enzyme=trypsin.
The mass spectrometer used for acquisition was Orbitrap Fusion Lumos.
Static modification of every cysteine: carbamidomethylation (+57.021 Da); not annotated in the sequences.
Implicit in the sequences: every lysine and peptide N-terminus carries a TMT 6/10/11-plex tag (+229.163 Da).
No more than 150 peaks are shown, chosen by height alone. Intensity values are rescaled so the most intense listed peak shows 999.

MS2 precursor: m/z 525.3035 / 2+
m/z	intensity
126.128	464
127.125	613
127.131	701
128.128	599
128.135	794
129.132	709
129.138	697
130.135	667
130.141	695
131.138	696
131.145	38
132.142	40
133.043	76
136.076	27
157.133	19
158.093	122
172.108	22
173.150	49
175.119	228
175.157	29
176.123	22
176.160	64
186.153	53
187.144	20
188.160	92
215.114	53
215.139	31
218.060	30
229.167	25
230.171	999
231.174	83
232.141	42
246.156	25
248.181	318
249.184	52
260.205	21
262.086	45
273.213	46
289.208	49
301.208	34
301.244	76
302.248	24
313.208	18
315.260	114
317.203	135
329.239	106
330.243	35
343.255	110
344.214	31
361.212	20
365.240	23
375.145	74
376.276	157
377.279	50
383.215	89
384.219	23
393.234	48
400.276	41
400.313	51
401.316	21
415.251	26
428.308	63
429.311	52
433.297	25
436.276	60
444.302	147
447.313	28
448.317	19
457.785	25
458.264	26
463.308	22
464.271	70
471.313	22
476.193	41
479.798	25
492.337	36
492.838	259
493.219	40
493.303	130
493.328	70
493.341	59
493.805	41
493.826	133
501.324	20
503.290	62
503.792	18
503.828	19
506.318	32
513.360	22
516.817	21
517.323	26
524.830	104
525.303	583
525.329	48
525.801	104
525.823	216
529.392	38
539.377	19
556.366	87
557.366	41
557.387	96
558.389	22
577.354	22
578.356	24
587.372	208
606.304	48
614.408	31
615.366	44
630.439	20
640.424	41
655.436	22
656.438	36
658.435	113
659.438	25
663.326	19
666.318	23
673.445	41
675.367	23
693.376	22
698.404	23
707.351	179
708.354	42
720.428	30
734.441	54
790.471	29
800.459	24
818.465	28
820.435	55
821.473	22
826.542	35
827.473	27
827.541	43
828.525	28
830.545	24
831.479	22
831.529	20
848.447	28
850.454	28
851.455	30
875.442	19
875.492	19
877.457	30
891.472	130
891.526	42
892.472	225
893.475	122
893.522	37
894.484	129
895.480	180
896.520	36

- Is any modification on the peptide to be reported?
  No, nothing to report.

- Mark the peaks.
  175.119 y1+, 232.141 y2+, 493.219 y4+, 606.304 y5+, 707.351 y6+, 343.255 b1+, 444.302 b2+, 557.387 b3+, 658.435 b4+, 818.465 b5+, 875.492 b6+, 158.093 y1-NH3+, 215.114 y2-NH3+, 375.145 y3-NH3+, 476.193 y4-NH3+, 539.377 b3-H2O+, 640.424 b4-H2O+, 800.459 b5-H2O+, 315.260 a1+, 529.392 a3+, 630.439 a4+, 790.471 a5+, 525.303 p++, 133.043 immonium C(cam), 230.171 cleaved tag, 126.128 reporter, 127.125 reporter, 127.131 reporter, 128.128 reporter, 128.135 reporter, 129.132 reporter, 129.138 reporter, 130.135 reporter, 130.141 reporter, 131.138 reporter, 131.145 reporter, 132.142 reporter isotope, 176.123 y1+ isotope, 231.174 cleaved tag isotope, 525.801 p++ isotope, 558.389 b3+ isotope, 659.438 b4+ isotope, 708.354 y6+ isotope

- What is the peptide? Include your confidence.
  {"ITLTCGR": "99%"}

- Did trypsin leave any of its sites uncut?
  No missed cleavages.